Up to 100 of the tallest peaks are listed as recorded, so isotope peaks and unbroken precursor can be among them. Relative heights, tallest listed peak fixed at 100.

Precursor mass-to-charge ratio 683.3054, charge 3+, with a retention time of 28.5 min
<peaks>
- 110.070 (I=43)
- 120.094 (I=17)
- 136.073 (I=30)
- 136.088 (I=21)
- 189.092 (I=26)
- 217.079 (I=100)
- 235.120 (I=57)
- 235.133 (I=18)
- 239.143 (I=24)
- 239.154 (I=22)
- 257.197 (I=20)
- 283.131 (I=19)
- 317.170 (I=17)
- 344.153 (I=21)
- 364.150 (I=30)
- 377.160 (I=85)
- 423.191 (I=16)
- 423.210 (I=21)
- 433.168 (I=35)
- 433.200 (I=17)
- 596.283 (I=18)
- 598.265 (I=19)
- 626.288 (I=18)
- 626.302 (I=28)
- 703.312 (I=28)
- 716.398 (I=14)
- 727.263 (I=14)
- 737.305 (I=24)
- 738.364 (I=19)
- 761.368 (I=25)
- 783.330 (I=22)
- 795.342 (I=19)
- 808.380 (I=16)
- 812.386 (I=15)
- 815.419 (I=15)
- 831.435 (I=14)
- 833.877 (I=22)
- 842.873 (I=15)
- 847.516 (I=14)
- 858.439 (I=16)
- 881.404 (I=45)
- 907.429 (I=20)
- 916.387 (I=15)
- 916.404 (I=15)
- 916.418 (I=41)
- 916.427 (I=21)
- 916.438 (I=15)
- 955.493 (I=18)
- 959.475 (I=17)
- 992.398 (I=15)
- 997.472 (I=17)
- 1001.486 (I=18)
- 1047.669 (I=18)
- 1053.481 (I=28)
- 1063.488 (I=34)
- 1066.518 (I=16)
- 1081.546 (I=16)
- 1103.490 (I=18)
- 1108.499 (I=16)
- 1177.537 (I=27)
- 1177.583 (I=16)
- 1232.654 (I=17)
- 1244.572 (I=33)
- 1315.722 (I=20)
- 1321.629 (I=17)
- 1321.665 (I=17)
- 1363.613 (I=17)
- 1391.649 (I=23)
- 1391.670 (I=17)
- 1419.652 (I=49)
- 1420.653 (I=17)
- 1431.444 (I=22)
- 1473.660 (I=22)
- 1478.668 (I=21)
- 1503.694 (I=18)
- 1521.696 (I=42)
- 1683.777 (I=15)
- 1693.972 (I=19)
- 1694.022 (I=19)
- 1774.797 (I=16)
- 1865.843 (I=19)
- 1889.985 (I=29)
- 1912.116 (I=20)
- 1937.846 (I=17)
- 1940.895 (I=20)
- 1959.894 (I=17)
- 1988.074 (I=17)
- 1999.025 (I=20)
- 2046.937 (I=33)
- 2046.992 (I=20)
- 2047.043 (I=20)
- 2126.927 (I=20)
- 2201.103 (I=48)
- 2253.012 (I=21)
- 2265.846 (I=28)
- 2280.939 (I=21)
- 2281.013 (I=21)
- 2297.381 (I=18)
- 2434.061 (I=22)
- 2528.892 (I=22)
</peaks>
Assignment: SEFYTGWLDHWGQPHST
Confidence: 0.99
Could also be: nothing close
Modifications: none
Monoisotopic mass: 2046.8860 Da
Error: +4.1 ppm
Share of listed intensity explained: 23%
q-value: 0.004
Protein match: Beta-galactosidase (GLB1, P16278)
Stretches of unproven order: S1-E2, T5-G6, L8-H10, G12-P14, H15-T17
Explained peaks: y3 at 344.153, y6 at 626.288, y7 at 812.386, y10 at 1177.537, y11 at 1363.613, y13 at 1521.696, y13²⁺ at 761.368, y14²⁺ at 842.873, y15²⁺ at 916.418, b2 at 217.079, b3 at 364.150, y4-H2O at 423.191, y7-NH3 at 795.342, y13-H2O at 1503.694, y14-H2O²⁺ at 833.877, y15-H2O²⁺ at 907.429, a2 at 189.092, imm(H) at 110.070, imm(Y) at 136.073

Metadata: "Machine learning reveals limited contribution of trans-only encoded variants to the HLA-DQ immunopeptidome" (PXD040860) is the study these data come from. The sample was obtained from Homo sapiens. HLA-DQ-bound peptides were purified with an HLA-DQ-specific antibody from 16 HLA-homozygous B lymphoblastoid cell lines covering 14 frequent HLA-DQ molecules. The data were used to train and evaluate a peptide presentation predictor and to test whether trans-only HLA-DQ alpha/beta variants contribute to the HLA-DQ immunopeptidome. Each cell line's eluate was fractionated by reversed-phase HPLC, and each fraction was run separately. Conditions of this sample: run type: fraction series; strain: IHW09004; material: HLA-homozygous B lymphoblastoid cells; medium: RPMI with 15% fetal bovine serum and sodium pyruvate; extract: HLA-DQ-bound peptides (SPVL3 antibody affinity eluate); fraction: RP-HPLC fraction 24. The samples were not digested with a protease. Measured on TripleTOF 5600.